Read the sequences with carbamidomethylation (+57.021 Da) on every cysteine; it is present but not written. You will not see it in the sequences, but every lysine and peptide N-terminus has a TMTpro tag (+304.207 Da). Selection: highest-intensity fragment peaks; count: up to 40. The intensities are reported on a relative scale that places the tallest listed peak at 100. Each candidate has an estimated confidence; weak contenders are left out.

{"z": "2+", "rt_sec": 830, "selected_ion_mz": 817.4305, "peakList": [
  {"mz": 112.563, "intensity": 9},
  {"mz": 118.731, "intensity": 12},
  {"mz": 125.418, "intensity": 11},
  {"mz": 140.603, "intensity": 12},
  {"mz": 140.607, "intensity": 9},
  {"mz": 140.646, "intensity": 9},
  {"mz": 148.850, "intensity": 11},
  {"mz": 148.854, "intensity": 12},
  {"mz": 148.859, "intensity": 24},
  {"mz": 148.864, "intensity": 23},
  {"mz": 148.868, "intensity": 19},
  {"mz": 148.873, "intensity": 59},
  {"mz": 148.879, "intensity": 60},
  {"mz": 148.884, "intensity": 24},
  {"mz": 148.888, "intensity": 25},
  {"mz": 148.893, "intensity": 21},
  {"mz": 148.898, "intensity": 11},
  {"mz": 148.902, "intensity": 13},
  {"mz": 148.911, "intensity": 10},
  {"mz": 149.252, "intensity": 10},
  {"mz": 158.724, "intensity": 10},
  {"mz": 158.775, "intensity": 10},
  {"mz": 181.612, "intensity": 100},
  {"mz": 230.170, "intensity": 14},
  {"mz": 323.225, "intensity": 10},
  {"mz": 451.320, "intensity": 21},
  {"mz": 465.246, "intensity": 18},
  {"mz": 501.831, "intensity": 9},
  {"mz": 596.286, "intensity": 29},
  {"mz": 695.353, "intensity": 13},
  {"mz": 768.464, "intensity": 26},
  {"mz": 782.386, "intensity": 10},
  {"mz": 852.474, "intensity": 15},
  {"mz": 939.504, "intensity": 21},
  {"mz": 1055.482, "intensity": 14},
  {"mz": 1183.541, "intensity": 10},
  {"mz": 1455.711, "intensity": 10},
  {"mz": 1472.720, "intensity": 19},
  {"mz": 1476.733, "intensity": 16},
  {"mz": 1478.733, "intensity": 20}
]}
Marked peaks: y1 at 451.320 | b1 at 465.246 | b2 at 596.286 | b3 at 695.353 | b4 at 782.386 | y5 at 852.474 | y6 at 939.504 | b7 at 1055.482 | b8 at 1183.541
Shortlist:
1) CMVSGSEQK 99%
Chemical formula: C55[13C]14H118N14[15N]4O22S2; Intensity explained: 19%; Cleavages seen: 6 of 8; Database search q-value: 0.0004; Protein: Cap-specific mRNA (nucleoside-2'-O-)-methyltransferase 1 (CMTR1, Q8N1G2); Residues: 593-601; Precursor neutral mass: 1632.846 Da

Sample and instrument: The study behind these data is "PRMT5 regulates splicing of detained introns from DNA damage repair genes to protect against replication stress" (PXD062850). Taxon: Homo sapiens. Sample conditions: material: Merkel cell carcinoma cells. Digestion: trypsin. Peptides were fragmented with HCD and the spectra were recorded on Orbitrap Eclipse.